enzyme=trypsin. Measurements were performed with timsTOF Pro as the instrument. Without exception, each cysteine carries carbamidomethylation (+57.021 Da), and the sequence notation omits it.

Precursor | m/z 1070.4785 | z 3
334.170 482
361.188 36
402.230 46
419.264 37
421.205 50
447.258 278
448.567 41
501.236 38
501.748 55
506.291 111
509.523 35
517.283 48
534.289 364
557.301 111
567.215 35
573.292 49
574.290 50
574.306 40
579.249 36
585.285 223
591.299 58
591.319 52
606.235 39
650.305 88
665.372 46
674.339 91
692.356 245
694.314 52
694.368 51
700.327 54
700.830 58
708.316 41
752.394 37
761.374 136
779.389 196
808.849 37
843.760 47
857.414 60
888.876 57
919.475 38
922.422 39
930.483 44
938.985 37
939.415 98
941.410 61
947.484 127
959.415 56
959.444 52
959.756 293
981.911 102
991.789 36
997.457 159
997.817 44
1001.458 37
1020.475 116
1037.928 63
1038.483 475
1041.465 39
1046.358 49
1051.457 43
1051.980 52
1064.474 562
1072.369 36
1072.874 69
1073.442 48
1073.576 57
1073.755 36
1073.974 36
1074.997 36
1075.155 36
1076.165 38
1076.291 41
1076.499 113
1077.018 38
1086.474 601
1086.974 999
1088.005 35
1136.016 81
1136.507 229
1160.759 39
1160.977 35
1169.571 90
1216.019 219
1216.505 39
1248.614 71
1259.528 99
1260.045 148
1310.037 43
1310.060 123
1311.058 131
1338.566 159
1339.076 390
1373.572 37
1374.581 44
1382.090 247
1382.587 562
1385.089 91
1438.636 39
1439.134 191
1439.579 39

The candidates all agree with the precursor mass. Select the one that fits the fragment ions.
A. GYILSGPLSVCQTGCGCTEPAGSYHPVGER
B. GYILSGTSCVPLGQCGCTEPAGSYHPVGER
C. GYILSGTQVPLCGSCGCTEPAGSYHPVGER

Select B (GYILSGTSCVPLGQCGCTEPAGSYHPVGER).

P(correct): 99%
Peak identities: 361.188 = y(3) +GER | 557.301 = y(5) +PV | 694.368 = y(6) +H | 857.414 = y(7) +Y | 1001.458 = y(9) +GS | 501.236 = y(9)^2+ | 1169.571 = y(11) +PA | 585.285 = y(11)^2+ | 700.327 = y(13)^2+ +TE | 808.849 = y(15)^2+ +GC | 888.876 = y(16)^2+ +C | 1037.928 = y(19)^2+ +LGQ | 1086.474 = y(20)^2+ +P | 1136.016 = y(21)^2+ +V | 1216.019 = y(22)^2+ +C | 1259.528 = y(23)^2+ +S | 1310.060 = y(24)^2+ +T | 1338.566 = y(25)^2+ +G | 1382.090 = y(26)^2+ +S | 1438.636 = y(27)^2+ +L | 334.170 = b(3) +GYI | 447.258 = b(4) +L | 534.289 = b(5) +S | 591.319 = b(6) +G | 692.356 = b(7) +T | 779.389 = b(8) +S | 939.415 = b(9) +C | 1038.483 = b(10) +V | 1248.614 = b(12) +PL | 1373.572 = y(26)-17^2+ | 573.292 = b(6)-18 | 674.339 = b(7)-18 | 761.374 = b(8)-18 | 1020.475 = b(10)-18 | 419.264 = a(4) | 506.291 = a(5) | 1064.474 = prec-18^3+ | 700.830 = y(13)^2+ 13C | 1086.974 = y(20)^2+ 13C | 1339.076 = y(25)^2+ 13C | 1382.587 = y(26)^2+ 13C